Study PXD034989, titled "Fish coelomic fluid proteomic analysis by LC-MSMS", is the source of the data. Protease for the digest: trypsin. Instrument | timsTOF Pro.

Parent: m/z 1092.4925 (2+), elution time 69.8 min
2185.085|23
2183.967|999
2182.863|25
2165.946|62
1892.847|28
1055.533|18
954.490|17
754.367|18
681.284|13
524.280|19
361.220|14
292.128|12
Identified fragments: 361.220 -> y3, 524.280 -> y4, 754.367 -> y6, 954.490 -> y8, 1055.533 -> y9, 1892.847 -> y17, 292.128 -> b2, 681.284 -> b6, 2183.967 -> p
Likeliest peptide: YQSSQSGDEFTSLTEYVSR - probable, 90%
Mods: none | Molecular formula: C93H138N24O37 | Monoisotopic mass: 2182.9655 Da | Mass error: +2.3 ppm | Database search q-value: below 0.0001 | Precursor neutral mass: 2182.970 Da | Order not shown by the fragments: Y1-Q2, S3-S6, G7-F10, S12-L13, T14-E15, V17-R19